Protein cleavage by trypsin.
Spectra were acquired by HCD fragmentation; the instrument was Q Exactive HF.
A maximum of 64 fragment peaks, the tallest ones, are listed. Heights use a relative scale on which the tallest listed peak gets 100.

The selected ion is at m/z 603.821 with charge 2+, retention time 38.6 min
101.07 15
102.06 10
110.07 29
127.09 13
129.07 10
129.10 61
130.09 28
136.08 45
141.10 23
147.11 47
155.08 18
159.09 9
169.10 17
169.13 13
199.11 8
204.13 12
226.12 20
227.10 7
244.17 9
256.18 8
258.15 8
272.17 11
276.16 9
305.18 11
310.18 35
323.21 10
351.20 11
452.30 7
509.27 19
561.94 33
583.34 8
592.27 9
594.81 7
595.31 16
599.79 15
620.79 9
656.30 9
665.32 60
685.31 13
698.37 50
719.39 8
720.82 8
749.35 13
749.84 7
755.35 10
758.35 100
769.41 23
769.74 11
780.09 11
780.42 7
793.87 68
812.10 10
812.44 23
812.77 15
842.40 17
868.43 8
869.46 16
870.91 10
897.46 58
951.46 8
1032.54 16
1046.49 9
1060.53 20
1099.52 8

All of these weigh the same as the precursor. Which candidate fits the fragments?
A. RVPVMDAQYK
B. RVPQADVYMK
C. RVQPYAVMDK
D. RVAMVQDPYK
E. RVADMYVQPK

Which one? A, RVPVMDAQYK.

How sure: confident
Peak annotations: 147.11 y1, 310.18 y2, 509.27 y4, 951.46 y8, 256.18 b2, 452.30 b4, 583.34 b5, 698.37 b6, 769.41 b7, 897.46 b8, 1060.53 b9, 129.10 y1-H2O, 130.09 y1-NH3, 869.46 a8, 1032.54 a9, 594.81 precursor-H2O(2+), 595.31 precursor-NH3(2+), 101.07 Imm-Q, 136.08 Imm-Y